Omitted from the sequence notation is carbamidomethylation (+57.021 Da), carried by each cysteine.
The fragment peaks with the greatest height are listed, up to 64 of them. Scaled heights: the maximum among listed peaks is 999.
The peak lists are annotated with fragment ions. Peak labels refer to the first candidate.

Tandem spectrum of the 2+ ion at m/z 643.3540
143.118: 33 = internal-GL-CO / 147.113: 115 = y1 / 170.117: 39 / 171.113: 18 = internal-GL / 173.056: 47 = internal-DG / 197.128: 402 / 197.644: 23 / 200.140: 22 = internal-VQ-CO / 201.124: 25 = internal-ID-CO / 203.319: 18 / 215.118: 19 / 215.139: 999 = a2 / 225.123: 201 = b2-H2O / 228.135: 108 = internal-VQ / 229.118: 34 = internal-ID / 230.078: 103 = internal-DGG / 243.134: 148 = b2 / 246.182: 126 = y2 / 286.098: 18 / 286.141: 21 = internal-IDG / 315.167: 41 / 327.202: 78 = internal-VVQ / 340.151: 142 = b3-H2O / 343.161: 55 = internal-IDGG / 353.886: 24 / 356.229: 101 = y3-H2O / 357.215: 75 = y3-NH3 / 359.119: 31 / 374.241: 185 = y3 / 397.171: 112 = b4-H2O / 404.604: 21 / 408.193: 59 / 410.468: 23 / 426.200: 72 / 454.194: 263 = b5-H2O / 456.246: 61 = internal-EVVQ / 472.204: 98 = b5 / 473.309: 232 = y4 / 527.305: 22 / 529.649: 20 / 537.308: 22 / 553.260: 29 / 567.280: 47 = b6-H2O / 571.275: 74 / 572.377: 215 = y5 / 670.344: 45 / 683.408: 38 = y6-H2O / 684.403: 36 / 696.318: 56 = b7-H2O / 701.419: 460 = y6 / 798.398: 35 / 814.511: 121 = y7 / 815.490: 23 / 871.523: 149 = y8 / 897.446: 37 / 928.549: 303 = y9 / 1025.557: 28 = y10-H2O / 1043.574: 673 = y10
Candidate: EIDGGLEVVQVK [high]
PTMs: none
Molecular formula: C56H96N14O20
Bond coverage: 10 of 11
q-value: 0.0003
Protein: Electron transfer flavoprotein subunit beta (RvY_08680-1, A0A1D1VFW0)
Precursor neutral mass: 1284.693 Da

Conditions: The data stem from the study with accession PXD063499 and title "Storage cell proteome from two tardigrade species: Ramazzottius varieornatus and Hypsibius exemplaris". Organisms in this study: Ramazzottius varieornatus and Hypsibius exemplaris. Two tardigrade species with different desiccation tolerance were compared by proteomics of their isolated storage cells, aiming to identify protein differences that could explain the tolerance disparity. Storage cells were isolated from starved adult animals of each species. Sample details: material: storage cells; treatment: starved 48 h. Protease for the digest: trypsin. Mass spectrometer: Orbitrap Exploris 480. Fragmentation method: HCD.